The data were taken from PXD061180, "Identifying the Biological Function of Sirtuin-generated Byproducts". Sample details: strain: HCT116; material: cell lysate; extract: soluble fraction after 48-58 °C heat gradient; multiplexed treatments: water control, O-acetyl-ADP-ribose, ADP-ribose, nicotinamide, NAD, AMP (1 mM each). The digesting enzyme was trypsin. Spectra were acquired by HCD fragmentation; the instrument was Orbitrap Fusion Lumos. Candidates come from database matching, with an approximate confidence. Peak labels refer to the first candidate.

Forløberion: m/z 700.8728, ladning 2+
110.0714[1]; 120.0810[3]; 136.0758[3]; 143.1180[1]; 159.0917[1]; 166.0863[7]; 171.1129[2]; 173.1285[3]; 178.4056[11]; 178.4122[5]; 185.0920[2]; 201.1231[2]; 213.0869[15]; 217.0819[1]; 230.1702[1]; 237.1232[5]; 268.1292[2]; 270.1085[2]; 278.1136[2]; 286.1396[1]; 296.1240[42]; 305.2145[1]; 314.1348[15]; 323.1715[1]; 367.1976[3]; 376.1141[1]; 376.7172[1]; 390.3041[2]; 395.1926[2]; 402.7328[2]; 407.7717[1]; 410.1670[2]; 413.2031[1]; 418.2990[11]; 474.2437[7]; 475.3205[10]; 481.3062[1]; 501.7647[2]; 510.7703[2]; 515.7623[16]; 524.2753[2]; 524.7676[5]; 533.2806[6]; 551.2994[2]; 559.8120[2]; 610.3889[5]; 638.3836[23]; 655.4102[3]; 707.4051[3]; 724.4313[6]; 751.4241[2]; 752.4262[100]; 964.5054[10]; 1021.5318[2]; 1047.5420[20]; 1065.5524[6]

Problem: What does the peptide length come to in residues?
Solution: Residue count: 10.

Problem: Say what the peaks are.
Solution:
166.0863: y1 +F
237.1232: y2 +A
418.2990: b1 +[TMTpro]-I
475.3205: b2 +G
638.3836: b3 +Y
752.4262: b4 +N
964.5054: b6 +PD
1065.5524: b7 +T
1047.5420: b7-H2O
390.3041: a1
610.3889: a3
724.4313: a4
143.1180: internal-VA-CO
171.1129: internal-VA
173.1285: internal-TV-CO
185.0920: internal-PD-CO
201.1231: internal-TV
213.0869: internal-PD
217.0819: internal-DT
278.1136: internal-YN
296.1240: internal-PDT-H2O
314.1348: internal-PDT
413.2031: internal-PDTV
120.0810: imm. F
136.0758: imm. Y
305.2145: intact tag

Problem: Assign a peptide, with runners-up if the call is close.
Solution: [TMTpro]-IGYNPDTVAF
Estimated probability: 99%
Alternative assignments: none in contention

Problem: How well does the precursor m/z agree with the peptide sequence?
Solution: The mass error is +0.2 ppm, as the calculated m/z is 700.8727.